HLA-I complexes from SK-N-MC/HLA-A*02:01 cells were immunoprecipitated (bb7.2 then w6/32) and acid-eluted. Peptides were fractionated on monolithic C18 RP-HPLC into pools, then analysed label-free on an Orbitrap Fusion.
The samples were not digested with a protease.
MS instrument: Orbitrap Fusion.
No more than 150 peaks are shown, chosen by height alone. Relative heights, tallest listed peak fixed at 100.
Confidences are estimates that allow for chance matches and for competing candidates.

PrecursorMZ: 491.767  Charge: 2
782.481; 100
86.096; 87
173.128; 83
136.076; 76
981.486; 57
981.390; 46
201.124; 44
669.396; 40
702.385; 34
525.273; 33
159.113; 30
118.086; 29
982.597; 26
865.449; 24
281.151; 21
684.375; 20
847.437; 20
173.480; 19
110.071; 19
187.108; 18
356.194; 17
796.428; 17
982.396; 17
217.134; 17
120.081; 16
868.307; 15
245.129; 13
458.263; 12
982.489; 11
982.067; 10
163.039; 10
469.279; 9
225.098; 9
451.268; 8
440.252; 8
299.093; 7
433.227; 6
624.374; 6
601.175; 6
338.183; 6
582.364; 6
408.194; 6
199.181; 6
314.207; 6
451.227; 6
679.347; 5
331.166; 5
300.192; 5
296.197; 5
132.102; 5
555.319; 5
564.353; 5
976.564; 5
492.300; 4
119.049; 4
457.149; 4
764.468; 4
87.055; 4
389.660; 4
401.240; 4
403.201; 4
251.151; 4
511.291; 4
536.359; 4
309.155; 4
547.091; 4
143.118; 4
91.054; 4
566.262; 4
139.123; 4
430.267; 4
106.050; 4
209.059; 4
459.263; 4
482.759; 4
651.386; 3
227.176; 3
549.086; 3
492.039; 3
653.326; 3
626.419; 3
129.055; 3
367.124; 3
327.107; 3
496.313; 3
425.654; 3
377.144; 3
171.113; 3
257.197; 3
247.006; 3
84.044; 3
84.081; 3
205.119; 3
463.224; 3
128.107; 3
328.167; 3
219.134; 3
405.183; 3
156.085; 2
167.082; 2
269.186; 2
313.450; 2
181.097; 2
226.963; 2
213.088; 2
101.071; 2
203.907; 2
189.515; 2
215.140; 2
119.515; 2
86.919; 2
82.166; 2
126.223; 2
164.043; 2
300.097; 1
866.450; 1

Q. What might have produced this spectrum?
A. SVIGTPFYV
Estimated confidence: secure, 99%

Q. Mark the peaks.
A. 86.096 imm L/I; 136.076 imm Y; 702.385 b7; 525.273 y4; 159.113 a2; 118.086 y1; 865.449 b8; 281.151 y2; 684.375 b7-H2O; 847.437 b8-H2O; 187.108 b2; 796.428 y7; 120.081 imm F; 458.263 b5; 440.252 b5-H2O; 408.194 int. PFY; 300.192 b3; 555.319 b6; 403.201 int. GTPF; 430.267 a5; 459.263 b5 iso1; 482.759 p-H2O(2+); 866.450 b8 iso1